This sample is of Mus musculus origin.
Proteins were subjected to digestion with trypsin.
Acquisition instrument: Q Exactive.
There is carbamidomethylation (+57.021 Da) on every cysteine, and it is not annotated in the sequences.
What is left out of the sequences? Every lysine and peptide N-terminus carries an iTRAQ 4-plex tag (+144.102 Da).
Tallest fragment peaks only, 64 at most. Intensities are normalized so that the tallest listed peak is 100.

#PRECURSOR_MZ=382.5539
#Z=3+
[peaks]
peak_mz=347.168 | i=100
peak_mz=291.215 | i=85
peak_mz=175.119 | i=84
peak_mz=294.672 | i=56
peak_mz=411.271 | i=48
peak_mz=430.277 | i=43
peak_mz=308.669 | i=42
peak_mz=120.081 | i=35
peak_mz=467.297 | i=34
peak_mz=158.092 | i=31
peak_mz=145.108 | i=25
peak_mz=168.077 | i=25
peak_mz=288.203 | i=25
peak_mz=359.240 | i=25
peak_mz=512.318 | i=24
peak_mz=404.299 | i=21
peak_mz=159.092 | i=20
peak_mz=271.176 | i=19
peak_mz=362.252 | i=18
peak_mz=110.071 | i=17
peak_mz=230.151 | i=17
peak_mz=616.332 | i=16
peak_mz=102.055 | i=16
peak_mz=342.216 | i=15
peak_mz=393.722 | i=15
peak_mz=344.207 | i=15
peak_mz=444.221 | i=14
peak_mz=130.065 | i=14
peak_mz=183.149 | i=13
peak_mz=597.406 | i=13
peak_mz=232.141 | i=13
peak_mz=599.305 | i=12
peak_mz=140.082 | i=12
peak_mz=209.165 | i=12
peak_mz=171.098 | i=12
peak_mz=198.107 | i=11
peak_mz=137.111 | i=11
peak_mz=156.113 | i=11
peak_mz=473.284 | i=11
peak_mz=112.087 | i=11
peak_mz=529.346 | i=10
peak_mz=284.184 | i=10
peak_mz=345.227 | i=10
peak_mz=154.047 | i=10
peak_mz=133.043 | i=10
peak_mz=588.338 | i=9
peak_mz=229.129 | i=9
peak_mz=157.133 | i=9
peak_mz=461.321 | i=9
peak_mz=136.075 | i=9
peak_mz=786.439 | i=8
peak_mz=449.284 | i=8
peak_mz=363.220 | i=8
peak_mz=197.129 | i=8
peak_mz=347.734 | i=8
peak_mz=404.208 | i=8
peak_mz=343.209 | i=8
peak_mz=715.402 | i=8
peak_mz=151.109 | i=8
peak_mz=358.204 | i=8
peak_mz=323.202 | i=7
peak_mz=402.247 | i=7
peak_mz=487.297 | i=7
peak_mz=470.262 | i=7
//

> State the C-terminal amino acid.
Arginine, i.e. R.

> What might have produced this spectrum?
- SQALDGAAIR [0.90]

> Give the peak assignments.
immonium R-NH3 112.09
tag ion 145.11
y1-NH3 158.09
y1 175.12
b1 232.14
y2-NH3 271.18
y2 288.20
y3-NH3 342.22
y7++ 358.20
y3 359.24
y8++ 393.72
y4 430.28
y5 487.30
y7 715.40
y8 786.44

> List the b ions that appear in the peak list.
b1.